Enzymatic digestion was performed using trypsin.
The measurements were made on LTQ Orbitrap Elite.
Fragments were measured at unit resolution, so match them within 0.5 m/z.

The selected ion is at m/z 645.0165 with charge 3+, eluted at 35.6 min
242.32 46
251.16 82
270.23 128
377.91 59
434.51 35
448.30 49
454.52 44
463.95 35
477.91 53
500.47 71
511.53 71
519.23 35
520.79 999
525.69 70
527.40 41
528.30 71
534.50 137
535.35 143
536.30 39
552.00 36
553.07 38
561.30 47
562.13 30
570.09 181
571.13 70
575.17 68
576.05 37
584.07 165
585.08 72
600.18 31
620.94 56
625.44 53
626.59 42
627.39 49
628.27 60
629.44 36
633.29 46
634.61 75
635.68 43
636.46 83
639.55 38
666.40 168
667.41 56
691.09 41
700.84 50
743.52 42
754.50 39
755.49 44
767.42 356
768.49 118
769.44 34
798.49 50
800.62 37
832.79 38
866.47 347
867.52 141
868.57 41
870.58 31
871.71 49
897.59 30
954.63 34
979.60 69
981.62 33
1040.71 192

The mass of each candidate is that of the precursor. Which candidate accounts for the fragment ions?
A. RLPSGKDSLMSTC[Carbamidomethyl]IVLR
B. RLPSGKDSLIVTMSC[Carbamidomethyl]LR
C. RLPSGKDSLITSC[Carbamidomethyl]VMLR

(B)
b and y ion matches: 12 for A, 19 for B and 14 for C.

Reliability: confident
Peak labels:
448.30: y(3)
535.35: y(4)
666.40: y(5)
767.42: y(6)
866.47: y(7)
979.60: y(8)
270.23: b(2)
639.55: b(6)
754.50: b(7)
954.63: b(9)
477.91: b(9)++
534.50: b(10)++
584.07: b(11)++
743.52: b(14)++
242.32: a(2)
536.30: y(4) isotope
667.41: y(5) isotope
768.49: y(6) isotope
867.52: y(7) isotope